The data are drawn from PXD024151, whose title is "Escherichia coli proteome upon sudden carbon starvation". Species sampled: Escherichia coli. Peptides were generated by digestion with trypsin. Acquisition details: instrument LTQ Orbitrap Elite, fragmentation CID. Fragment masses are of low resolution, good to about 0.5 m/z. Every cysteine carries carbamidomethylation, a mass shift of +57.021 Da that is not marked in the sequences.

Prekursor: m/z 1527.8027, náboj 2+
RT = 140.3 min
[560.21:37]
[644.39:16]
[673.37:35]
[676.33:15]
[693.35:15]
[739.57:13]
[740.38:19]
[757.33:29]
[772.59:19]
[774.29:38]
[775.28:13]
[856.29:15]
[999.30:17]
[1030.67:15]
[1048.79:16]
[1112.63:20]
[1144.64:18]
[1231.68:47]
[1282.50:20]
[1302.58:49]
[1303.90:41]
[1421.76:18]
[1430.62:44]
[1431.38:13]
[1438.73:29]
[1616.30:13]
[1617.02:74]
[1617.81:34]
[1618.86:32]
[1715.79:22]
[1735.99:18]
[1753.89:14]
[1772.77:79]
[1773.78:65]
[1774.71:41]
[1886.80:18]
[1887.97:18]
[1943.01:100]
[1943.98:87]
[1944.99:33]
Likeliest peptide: LQDGNVM(ox)PQLGLGVWQASNEEVITAIQK
Confidence: 90%
Theoretical neutral mass: 3053.5492 Da; Share of listed intensity explained: 71%; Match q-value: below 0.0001; From protein: Methylglyoxal reductase DkgA (dkgA, Q8XBT6); Location: 9-36; Organism: Escherichia coli; Order not shown by the fragments: L1-M7, P8-Q9, G11-L12, T24-K28
What each peak is:
ion	m/z
y5	560.21
y6	673.37
b7-NH3	757.33
y7	772.59
b7	774.29
b7 M+1	775.28
b9	999.30
y9	1030.67
b10	1112.63
y10	1144.64
y11	1231.68
b12	1282.50
y12	1302.58
b14-NH3	1421.76
y13	1430.62
b14	1438.73
y14	1617.02
y15	1715.79
b16-NH3	1735.99
y16	1772.77
y16 M+1	1773.78
y18	1943.01
y18 M+1	1943.98